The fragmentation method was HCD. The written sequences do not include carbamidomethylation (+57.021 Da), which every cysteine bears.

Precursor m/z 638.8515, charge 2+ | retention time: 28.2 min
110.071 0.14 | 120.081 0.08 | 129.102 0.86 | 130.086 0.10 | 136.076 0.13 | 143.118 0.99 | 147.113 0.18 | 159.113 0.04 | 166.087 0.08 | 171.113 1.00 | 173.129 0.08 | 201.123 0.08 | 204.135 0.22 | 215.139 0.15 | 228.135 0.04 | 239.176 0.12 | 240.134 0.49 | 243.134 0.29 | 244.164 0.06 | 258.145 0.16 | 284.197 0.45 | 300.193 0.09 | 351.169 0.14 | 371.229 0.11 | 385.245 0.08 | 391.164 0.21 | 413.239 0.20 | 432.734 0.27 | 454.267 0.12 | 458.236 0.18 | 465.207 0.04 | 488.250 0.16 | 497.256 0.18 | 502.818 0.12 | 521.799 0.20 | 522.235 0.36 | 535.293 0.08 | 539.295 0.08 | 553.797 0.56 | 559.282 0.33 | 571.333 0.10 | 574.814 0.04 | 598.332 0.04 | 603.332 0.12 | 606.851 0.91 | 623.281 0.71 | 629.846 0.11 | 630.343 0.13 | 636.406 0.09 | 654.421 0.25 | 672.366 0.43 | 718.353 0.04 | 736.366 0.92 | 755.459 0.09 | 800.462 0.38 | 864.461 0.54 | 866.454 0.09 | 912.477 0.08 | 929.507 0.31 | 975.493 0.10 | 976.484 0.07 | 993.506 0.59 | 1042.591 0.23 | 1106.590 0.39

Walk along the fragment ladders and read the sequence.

The neutral mass calculated from the precursor m/z 638.8515 and charge 2+ is 1275.688 Da.

y series, read from the C-terminus, starting from water plus a proton (19.018):
y1 147.113: +128.095 = K
y2 204.135: +57.022 = G
y3 351.169: +147.034 = M(+15.99)
y5 522.235: +171.066 = a gap (could be G + N, in either order)
y6 623.281: +101.046 = T
y7 736.366: +113.085 = L/I
y8 864.461: +128.095 = K
y9 993.506: +129.045 = E
y10 1106.590: +113.084 = L/I
MH+ - last y ion: 170.11 = a gap (could be A + V, or G + L/I, in either order)

The b ladder begins at 1.007 (a proton) and is read from the N-terminus:
b2 171.113: +170.106 = a gap (could be A + V, or G + L/I, in either order)
b3 284.197: +113.084 = L/I
b4 413.239: +129.042 = E
b6 654.421: +241.182 = a gap (could be K + L/I, in either order)
b7 755.459: +101.038 = T

What the steps support is [170.106 Da]LEKLT[171.066 Da]M(+15.99)GK; they leave the rest open. L = Leu or Ile.

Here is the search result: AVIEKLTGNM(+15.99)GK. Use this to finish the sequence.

170.106 = AV (calculated 170.106)
171.066 = GN (calculated 171.064)
Its calculated mass is 1275.686 Da, and the precursor gives 1275.688.

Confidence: 0.99
Annotated peaks:
| m/z | ion |
|---|---|
| 171.113 | b2 |
| 143.118 | a2 |
| 736.366 | y7 |
| 606.851 | prec-CH4SO^2 |
| 129.102 | y1-H2O |
| 623.281 | y6 |
| 993.506 | y9 |
| 553.797 | y10^2 |
| 864.461 | y8 |
| 240.134 | internal-EK-H2O |
| 284.197 | b3 |
| 672.366 | y7-CH4SO |
| 1106.590 | y10 |
| 800.462 | y8-CH4SO |
| 522.235 | y5 |
| 559.282 | y6-CH4SO |
| 929.507 | y9-CH4SO |
| 243.134 | internal-IE |
| 432.734 | y8^2 |
| 654.421 | b6 |
| 1042.591 | y10-CH4SO |
| 204.135 | y2 |
| 413.239 | b4 |
| 521.799 | y10-CH4SO^2 |
| 147.113 | y1 |
| 497.256 | y9^2 |
| 458.236 | y5-CH4SO |
| 488.250 | y9-H2O^2 |
| 258.145 | internal-EK |
| 215.139 | internal-LT |
| 351.169 | y3 |
| 630.343 | prec-NH3^2 |
| 603.332 | y11^2 |
| 629.846 | prec-H2O^2 |
| 371.229 | internal-IEK |
| 130.086 | y1-NH3 |
| 571.333 | y11-CH4SO^2 |
| 975.493 | y9-H2O |
| 636.406 | b6-H2O |
| 755.459 | b7 |
| 385.245 | a4 |
| 976.484 | y9-NH3 |
| 718.353 | y7-H2O |